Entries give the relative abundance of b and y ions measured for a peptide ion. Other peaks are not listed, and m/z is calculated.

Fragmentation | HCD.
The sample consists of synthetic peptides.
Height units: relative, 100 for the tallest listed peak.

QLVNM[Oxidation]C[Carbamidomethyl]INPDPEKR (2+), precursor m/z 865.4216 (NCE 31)
175.119 32 y1+
242.150 9 b2+
303.214 15 y2+
341.218 6 b3+
529.309 100 y4+
695.316 17 y11++
741.389 48 y6+
744.850 17 y12++
801.392 17 y13++
855.432 35 y7+
1128.547 16 y9+
1389.625 8 y11+

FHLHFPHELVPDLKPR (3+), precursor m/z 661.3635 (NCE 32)
175.119 54 y1+
272.172 19 y2+
285.135 56 b2+
363.219 14 y6++
398.219 30 b3+
458.732 25 b7++
513.351 36 y4+
523.254 57 b8++
535.278 17 b4+
579.796 27 b9++
628.378 7 y5+
629.330 28 b10++
650.872 9 y11++
724.406 14 y12++
725.430 100 y6+
779.399 8 b6+
824.499 14 y7+
937.583 9 y8+
1066.625 11 y9+
1158.584 10 b9+
1300.737 16 y11+

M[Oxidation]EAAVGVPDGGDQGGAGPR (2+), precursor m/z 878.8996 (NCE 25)
272.172 1 y2+
277.085 4 b2+
329.193 1 y3+
348.122 8 b3+
419.159 14 b4+
514.273 1 y6+
518.228 14 b5+
542.244 2 y12++
575.249 16 b6+
642.332 3 y7+
669.823 1 y15++
674.318 35 b7+
740.861 1 y17++
814.380 1 y9+
871.402 5 y10+
886.398 1 b9+
986.429 2 y11+
1083.481 100 y12+
1115.467 1 b12+
1182.550 4 y13+
1239.571 32 y14+
1338.640 9 y15+
1409.677 4 y16+
1480.714 1 y17+

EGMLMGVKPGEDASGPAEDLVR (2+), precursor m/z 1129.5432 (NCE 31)
175.119 10 y1+
187.071 4 b2+
274.187 2 y2+
318.112 23 b3+
387.271 19 y3+
431.196 9 b4+
502.298 7 y4+
562.236 3 b5+
619.258 10 b6+
706.836 7 y14++
718.326 9 b7+
770.884 18 y15++
799.431 4 y7+
820.418 2 y16++
846.421 3 b8+
848.929 6 y17++
856.452 6 y8+
914.449 5 y18++
943.474 8 b9+
943.484 8 y9+
970.991 4 y19++
1014.521 25 y10+
1036.511 1 y20++
1065.022 3 y21++
1129.538 100 b11+
1129.548 100 y11+
1244.565 5 b12+
1258.591 1 y12+
1315.602 7 b13+
1315.612 7 y13+
1412.665 92 y14+
1540.760 19 y15+
1639.829 2 y16+
1696.850 9 y17+
1827.891 2 y18+
1871.815 1 b19+